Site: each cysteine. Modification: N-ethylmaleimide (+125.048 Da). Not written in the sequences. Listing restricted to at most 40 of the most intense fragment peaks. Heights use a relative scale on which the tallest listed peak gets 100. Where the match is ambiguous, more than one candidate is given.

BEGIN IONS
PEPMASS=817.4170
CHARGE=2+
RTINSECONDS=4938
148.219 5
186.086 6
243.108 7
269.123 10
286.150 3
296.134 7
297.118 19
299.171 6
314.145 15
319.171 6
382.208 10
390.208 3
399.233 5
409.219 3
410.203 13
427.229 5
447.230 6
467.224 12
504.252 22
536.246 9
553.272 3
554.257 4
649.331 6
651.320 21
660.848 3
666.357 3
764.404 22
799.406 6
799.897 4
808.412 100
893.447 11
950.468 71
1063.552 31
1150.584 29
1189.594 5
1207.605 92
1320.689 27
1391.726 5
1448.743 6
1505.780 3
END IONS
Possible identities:
#1 QGGALGSLGELFGGAGSR	0.99
Theoretical neutral mass: 1632.8220 Da; Precursor error: -1.6 ppm; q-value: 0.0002; Protein's organism: Rhodotorula toruloides; Precursor neutral mass: 1632.819 Da; Order taken from the database: G16-R18
Peak labels: p-H2O++ (808.412), y13 (1207.605), y10 (950.468), y11 (1063.552), y12 (1150.584), y14 (1320.689), y6 (504.252), y8 (764.404), y7 (651.320), b4-NH3 (297.118), b4 (314.145), b5-NH3 (410.203), b6-NH3 (467.224), y9 (893.447), b4-H2O (296.134), b3 (243.108), y5 (447.230), y3 (319.171), y16 (1448.743), b2 (186.086), GGAL internal (299.171), y13-H2O (1189.594), y15 (1391.726), b5 (427.229), a5 (399.233), b7-NH3 (554.257), b8-H2O (666.357), b5-H2O (409.219), b7-H2O (553.272), y17 (1505.780), y14++ (660.848), a4 (286.150), y4 (390.208)

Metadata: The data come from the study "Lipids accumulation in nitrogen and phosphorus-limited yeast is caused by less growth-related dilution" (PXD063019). Organisms in this study: Yarrowia lipolytica and Rhodotorula toruloides. Experimental condition: strain: IFO0880; material: cells; method: label-free data-dependent acquisition, Orbitrap Fusion Lumos. Protease for the digest: trypsin. Ions fragmented via HCD.